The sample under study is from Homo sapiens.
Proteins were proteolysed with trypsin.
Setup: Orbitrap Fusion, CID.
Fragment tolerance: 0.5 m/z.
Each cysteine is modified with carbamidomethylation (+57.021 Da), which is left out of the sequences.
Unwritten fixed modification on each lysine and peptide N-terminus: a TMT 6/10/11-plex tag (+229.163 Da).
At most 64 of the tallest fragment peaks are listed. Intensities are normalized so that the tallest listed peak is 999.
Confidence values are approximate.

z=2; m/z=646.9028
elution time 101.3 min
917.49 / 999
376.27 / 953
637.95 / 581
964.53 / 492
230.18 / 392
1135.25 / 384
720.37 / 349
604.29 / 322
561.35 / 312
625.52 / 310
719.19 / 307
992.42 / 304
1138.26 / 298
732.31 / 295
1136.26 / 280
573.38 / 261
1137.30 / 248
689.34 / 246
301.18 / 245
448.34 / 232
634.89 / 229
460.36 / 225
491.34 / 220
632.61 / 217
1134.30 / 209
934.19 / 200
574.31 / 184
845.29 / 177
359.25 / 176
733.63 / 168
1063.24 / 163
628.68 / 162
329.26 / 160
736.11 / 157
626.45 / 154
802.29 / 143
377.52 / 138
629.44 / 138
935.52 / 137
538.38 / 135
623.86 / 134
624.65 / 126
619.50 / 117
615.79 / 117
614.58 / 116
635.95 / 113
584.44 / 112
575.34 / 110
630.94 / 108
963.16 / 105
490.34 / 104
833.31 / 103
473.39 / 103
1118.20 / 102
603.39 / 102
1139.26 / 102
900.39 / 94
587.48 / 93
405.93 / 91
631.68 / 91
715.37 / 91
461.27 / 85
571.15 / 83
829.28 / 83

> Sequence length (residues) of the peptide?
7 residues in total.

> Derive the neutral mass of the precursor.
1291.791 Da; that is (m/z − 1.00728) times 2.

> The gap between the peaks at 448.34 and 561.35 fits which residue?
Gap 113.01: leucine or isoleucine (L/I), residue mass 113.08.

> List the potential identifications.
AFLQLDK (very high)

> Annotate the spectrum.
301.18 is b1, 359.25 is y1-17, 376.27 is y1, 448.34 is b2, 491.34 is y2, 561.35 is b3, 604.29 is y3, 637.95 is prec-18^2, 689.34 is b4, 715.37 is y4-17, 732.31 is y4, 802.29 is b5, 900.39 is b6-17, 917.49 is b6, 992.42 is y6

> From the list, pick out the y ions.
y1, y2, y3, y4 and y6.

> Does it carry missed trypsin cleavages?
No missed sites.